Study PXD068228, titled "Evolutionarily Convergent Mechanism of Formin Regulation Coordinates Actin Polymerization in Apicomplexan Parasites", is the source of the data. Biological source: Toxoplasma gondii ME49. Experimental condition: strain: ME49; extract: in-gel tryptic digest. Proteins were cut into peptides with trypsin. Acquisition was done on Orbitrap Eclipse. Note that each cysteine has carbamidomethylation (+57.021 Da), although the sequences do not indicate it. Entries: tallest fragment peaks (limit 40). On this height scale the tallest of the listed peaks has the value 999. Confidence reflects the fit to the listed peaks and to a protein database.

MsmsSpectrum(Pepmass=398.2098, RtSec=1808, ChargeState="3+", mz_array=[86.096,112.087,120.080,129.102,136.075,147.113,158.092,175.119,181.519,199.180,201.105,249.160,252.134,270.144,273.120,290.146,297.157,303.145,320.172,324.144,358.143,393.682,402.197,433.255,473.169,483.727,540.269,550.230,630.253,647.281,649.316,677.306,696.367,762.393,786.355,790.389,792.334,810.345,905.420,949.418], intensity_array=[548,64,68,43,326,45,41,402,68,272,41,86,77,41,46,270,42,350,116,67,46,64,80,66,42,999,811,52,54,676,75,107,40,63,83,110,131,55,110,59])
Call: LLYRPMEDR, confident, 99%
Modifications: none
Error: +0.5 ppm
Share of listed intensity explained: 77%
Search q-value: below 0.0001
Organism: Toxoplasma gondii
Order not fixed by the main ion series: M6-E7
Fragment assignments: 86.096: immonium L/I, 112.087: immonium R-NH3, 136.075: immonium Y, 158.092: y1-NH3, 175.119: y1, 199.180: a2, 273.120: y2-NH3, 290.146: y2, 320.172: YR internal, 324.144: y5++, 358.143: PME internal, 393.682: y6-NH3++, 402.197: y6++, 433.255: LYR internal, 473.169: PMED internal, 483.727: y7++, 540.269: y8++, 550.230: y4, 630.253: y5-NH3, 647.281: y5, 786.355: y6-NH3, 949.418: y7-NH3